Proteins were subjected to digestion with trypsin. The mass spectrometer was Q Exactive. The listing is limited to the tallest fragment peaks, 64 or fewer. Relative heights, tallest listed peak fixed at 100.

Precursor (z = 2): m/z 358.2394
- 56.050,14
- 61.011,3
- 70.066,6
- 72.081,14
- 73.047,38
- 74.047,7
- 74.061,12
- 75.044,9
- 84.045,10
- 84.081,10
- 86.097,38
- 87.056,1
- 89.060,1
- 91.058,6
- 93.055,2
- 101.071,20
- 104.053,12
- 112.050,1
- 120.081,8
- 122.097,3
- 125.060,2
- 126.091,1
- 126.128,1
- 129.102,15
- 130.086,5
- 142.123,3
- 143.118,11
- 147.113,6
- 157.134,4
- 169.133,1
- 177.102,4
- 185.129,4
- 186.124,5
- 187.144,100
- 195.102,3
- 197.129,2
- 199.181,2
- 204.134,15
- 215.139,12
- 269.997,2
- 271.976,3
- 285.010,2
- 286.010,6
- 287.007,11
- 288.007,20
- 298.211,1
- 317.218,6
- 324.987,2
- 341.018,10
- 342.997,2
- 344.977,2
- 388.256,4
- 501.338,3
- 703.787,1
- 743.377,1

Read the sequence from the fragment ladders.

Precursor m/z 358.2394 at 2+ works out to 714.464 Da neutral mass.

The y series is read from the C-terminus and starts from water plus a proton (19.018):
y1 147.113: +128.095 = K
y2 204.134: +57.021 = G
y3 317.218: +113.084 = L/I
y4 388.256: +71.038 = A
y5 501.338: +113.082 = L/I
Gap from the last y ion to MH+: 214.13 = a gap that may be L/I + T (this step gives no order)

Result: [gap 214.13]LALGK, incomplete where a mass is shown. Leu and Ile weigh the same, so both are written L.

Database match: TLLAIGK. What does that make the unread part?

TL weighs 214.132, for the gap of 214.13.
Its calculated mass is 714.464 Da, and the precursor gives 714.464.

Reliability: secure, 98%
Fragment assignments: 74.061 a1; 84.081 immonium K-17; 86.097 immonium L/I; 129.102 y1-18; 130.086 y1-17; 147.113 y1; 157.134 internal LA-28; 185.129 internal LA; 186.124 y2-18; 187.144 a2; 197.129 b2-18; 204.134 y2; 215.139 b2; 298.211 internal LLA; 317.218 y3; 388.256 y4; 501.338 y5